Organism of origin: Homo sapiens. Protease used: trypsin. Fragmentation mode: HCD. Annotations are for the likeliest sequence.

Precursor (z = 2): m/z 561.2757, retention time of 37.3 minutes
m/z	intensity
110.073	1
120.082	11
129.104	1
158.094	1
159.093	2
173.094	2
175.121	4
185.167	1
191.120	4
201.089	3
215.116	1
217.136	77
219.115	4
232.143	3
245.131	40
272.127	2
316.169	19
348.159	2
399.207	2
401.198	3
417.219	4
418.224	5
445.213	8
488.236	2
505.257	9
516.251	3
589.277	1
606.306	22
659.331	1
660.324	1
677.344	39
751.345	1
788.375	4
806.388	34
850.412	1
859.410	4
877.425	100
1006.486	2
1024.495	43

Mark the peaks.
y1 +R 175.121
y2 +G 232.143
y3 +W 418.224
y4 +S 505.257
y5 +T 606.306
y6 +A 677.344
y7 +E 806.388
y8 +A 877.425
y9 +F 1024.495
b2 +PF 245.131
b3 +A 316.169
b4 +E 445.213
b5 +A 516.251
y1-NH3 158.094
y2-NH3 215.116
y3-NH3 401.198
y5-NH3 589.277
y6-H2O 659.331
y7-H2O 788.375
y8-H2O 859.410
y9-H2O 1006.486
a2 217.136
a4 417.219
internal AT 173.094
internal FA-CO 191.120
internal AE 201.089
internal FA 219.115
internal AEA 272.127
internal FAE 348.159
imm(F) 120.082
imm(W) 159.093

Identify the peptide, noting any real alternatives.
1. PFAEATSWGR, 99%

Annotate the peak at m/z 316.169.
Peak at m/z 316.169, assigned b3: the first 3 residues (PFA), charge 1+.

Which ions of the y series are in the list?
y1, y2, y3, y4, y5, y6, y7, y8 and y9.

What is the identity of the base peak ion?
The ion y8 gives the peak at m/z 877.425; it corresponds to the last 8 residues (AEATSWGR), charge 1+.